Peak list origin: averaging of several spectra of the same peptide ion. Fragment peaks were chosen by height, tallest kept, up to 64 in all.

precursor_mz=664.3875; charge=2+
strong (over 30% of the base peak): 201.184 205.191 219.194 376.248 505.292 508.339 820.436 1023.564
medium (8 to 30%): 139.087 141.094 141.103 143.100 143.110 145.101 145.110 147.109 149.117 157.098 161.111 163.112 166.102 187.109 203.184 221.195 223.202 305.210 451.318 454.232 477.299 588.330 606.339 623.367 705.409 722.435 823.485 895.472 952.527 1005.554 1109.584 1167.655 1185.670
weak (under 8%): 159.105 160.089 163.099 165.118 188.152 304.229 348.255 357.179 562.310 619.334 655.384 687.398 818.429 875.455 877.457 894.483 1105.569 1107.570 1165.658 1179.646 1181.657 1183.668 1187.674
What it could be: {"(+304.21)-AETVDGK(+304.21)": "secure, 99%"}
PTMs: an iTRAQ 8-plex tag on the N-terminus and an iTRAQ 8-plex tag on K7 | Matched intensity: 32% | Bonds covered: 6 of 6 | Residues the ladder does not order: none
Fragment matches: 376.25 is b1, 508.34 is y2, 505.29 is b2, 820.44 is b5, 305.21 is cleaved tag, 451.32 is y1, 606.34 is b3, 623.37 is y3, 823.49 is y5, 952.53 is y6, 588.33 is b3-H2O, 705.41 is b4, 722.44 is y4, 477.30 is a2, 877.46 is b6, 348.26 is a1, 655.38 is p-H2O(2+), 687.40 is b4-H2O

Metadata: Derived from Escherichia coli. The technique used to fragment the peptides was HCD.